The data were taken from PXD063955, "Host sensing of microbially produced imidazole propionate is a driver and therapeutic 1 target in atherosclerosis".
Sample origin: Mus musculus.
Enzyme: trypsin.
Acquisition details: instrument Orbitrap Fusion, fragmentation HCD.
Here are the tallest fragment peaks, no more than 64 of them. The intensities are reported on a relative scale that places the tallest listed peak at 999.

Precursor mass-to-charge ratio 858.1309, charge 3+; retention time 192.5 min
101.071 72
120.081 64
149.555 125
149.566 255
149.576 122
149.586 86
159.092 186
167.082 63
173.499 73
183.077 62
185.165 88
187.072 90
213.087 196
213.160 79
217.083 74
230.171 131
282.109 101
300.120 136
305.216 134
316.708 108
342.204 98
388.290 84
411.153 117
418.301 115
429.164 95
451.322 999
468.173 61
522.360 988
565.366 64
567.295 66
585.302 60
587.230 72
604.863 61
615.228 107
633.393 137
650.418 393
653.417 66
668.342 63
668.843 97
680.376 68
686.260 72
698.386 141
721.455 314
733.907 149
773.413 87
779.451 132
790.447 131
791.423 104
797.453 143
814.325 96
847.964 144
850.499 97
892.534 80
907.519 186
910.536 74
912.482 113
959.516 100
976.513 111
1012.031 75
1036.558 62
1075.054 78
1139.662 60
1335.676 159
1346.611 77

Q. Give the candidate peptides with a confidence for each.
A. {"LVGQGATAVLLDVPDSEGEAQAK[TMTpro]": "firm"}

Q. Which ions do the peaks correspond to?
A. 101.071 imm(Q), 185.165 a2, 187.072 EG internal, 213.087 PD internal, 213.160 b2, 217.083 SE internal, 282.109 PDS-H2O internal, 300.120 PDS internal, 305.216 tag ion, 342.204 LLD internal, 429.164 PDSE internal, 451.322 y1, 522.360 y2, 615.228 PDSEGE internal, 633.393 y3-NH3, 650.418 y3, 668.342 y10^2+, 668.843 y10^2+ iso1, 680.376 b8-H2O, 698.386 b8, 721.455 y4, 779.451 b9-H2O, 797.453 b9, 850.499 y5, 892.534 b10-H2O, 907.519 y6, 910.536 b10, 1036.558 y7, 1335.676 y10

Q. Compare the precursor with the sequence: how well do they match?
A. With a calculated m/z of 858.1312, the error comes to -0.3 ppm.